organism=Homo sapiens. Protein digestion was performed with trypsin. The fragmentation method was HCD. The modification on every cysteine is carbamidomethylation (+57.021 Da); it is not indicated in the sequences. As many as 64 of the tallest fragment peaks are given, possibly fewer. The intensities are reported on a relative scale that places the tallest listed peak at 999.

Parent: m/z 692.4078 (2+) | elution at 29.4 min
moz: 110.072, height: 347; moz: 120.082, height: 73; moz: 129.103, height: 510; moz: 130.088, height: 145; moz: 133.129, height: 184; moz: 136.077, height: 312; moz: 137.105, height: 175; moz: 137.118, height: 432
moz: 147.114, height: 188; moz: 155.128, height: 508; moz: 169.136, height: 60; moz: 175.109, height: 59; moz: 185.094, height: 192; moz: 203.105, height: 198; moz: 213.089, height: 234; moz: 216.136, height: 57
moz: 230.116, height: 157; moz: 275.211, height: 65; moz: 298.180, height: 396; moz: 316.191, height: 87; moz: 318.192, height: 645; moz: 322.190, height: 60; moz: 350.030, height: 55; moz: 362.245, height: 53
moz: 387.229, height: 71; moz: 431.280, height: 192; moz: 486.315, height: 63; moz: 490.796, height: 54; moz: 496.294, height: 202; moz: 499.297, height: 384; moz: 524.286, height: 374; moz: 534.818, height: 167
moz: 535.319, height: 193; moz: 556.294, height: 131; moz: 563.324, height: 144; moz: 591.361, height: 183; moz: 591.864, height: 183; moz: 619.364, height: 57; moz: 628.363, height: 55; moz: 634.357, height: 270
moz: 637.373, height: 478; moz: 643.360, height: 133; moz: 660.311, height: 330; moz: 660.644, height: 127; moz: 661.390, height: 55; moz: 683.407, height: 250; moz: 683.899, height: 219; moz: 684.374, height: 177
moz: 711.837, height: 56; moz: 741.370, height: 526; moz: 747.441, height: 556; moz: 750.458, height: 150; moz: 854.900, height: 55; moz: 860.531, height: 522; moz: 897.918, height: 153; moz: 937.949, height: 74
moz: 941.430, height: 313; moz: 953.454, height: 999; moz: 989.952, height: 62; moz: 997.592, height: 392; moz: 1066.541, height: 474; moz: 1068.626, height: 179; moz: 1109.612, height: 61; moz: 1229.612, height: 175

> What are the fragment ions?
147.114 y(1)
275.211 y(2)
362.245 y(3)
563.324 y(5)
634.357 y(6)
747.441 y(7)
860.531 y(8)
997.592 y(9)
499.297 y(9)^2
1068.626 y(10)
534.818 y(10)^2
591.361 y(11)^2
203.105 b(2)
316.191 b(3)
387.229 b(4)
524.286 b(5)
637.373 b(6)
750.458 b(7)
1109.612 b(11)
129.103 y(1)-H2O
130.088 y(1)-NH3
185.094 b(2)-H2O
298.180 b(3)-H2O
619.364 b(6)-H2O
175.109 a(2)
496.294 a(5)
683.407 precursor-H2O^2
683.899 precursor-NH3^2
216.136 SK internal
322.190 LAH internal
110.072 imm. H
535.319 y(10)^2 isotope
591.864 y(11)^2 isotope

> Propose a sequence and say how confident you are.
TTLAHIIASNSKK
Confidence in the match: 99%
Other candidates: none close

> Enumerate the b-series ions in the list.
b2, b3, b4, b5, b6, b7 and b11.

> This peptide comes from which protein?
ATPase WRNIP1 (WRNIP1, Q96S55), residues 275 to 287.